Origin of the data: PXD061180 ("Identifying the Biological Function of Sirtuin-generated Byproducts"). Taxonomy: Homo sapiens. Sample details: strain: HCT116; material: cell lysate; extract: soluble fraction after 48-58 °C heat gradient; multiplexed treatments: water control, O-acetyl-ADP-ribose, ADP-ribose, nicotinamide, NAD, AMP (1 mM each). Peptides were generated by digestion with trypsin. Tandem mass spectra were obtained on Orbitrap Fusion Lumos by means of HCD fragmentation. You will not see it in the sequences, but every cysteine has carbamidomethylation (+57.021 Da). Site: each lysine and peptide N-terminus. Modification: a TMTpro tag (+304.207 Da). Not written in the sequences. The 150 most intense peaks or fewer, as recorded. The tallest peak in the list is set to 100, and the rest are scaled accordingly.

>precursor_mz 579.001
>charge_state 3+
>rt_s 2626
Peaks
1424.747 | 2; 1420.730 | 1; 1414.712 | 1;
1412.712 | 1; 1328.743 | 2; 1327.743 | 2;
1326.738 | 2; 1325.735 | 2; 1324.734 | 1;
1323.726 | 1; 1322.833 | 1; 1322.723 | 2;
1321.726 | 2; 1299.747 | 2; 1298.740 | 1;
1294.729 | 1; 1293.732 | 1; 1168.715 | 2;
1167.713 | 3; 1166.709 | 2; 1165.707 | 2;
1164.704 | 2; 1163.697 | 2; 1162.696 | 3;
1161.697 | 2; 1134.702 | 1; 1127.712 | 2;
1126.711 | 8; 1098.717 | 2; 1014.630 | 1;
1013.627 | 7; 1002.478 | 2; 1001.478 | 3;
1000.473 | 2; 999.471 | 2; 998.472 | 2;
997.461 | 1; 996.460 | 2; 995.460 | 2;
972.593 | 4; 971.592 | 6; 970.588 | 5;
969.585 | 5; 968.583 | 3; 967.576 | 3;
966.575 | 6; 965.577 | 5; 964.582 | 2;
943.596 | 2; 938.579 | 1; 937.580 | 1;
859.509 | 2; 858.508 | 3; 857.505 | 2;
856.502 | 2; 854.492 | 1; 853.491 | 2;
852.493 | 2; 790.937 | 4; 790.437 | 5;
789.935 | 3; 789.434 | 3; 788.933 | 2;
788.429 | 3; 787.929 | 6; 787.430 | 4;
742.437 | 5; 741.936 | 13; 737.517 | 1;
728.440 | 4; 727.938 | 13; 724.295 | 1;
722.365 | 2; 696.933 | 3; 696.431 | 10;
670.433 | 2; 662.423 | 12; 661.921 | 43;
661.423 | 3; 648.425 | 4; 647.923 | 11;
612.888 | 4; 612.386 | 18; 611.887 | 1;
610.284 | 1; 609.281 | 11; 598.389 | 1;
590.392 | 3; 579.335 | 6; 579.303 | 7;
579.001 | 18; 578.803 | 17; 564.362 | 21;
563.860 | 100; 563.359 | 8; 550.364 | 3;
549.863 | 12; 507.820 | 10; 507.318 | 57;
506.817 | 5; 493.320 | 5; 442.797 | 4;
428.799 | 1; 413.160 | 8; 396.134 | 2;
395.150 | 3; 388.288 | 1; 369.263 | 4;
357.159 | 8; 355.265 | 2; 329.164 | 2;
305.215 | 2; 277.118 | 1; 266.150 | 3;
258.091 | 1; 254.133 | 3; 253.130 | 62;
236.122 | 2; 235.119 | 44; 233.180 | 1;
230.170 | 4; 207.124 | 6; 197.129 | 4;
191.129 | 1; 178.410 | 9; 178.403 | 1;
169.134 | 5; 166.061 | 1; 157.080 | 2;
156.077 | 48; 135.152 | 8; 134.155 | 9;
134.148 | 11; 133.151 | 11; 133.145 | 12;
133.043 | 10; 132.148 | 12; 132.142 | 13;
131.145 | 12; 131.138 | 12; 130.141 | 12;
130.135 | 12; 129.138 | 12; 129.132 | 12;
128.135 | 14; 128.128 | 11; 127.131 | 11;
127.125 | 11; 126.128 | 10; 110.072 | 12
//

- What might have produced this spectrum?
  KFEIPVCPH
Conf.: 99%
Competing matches: nothing close

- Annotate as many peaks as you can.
  156.077 is y1, 253.130 is y2, 413.160 is y3, 609.281 is y5, 722.365 is y6, 998.472 is y8, 737.517 is b1, 369.263 is b1++, 442.797 is b2++, 1013.627 is b3, 507.318 is b3++, 1126.711 is b4, 563.860 is b4++, 612.386 is b5++, 1322.833 is b6, 661.921 is b6++, 741.936 is b7++, 235.119 is y2-H2O, 395.150 is y3-H2O, 1098.717 is a4, 579.001 is p+++, 169.134 is PV-CO internal, 197.129 is PV internal, 258.091 is CP internal, 277.118 is FE internal, 357.159 is PVC internal, 110.072 is H immonium, 133.043 is C(cam) immonium, 305.215 is tag ion, 126.128 is reporter, 127.125 is reporter, 127.131 is reporter, 128.128 is reporter, 128.135 is reporter, 129.132 is reporter, 129.138 is reporter, 130.135 is reporter, 130.141 is reporter, 131.138 is reporter, 131.145 is reporter, 132.142 is reporter, 132.148 is reporter, 133.145 is reporter, 133.151 is reporter, 134.148 is reporter, 134.155 is reporter, 135.152 is reporter, 157.080 is y1 isotope, 236.122 is y2-H2O isotope, 254.133 is y2 isotope, 507.820 is b3++ isotope, 564.362 is b4++ isotope, 579.335 is p+++ isotope, 610.284 is y5 isotope, 612.888 is b5++ isotope, 662.423 is b6++ isotope, 742.437 is b7++ isotope, 999.471 is y8 isotope, 1000.473 is y8 2nd isotope, 1014.630 is b3 isotope, 1127.712 is b4 isotope

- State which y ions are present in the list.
  y1, y2, y3, y5, y6 and y8.

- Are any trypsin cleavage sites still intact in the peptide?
  1 altogether: after K1.

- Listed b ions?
  b1, b2, b3, b4, b5, b6 and b7.

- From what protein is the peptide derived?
  Mitochondrial enolase superfamily member 1 (ENOSF1, Q7L5Y1), residues 347 to 355.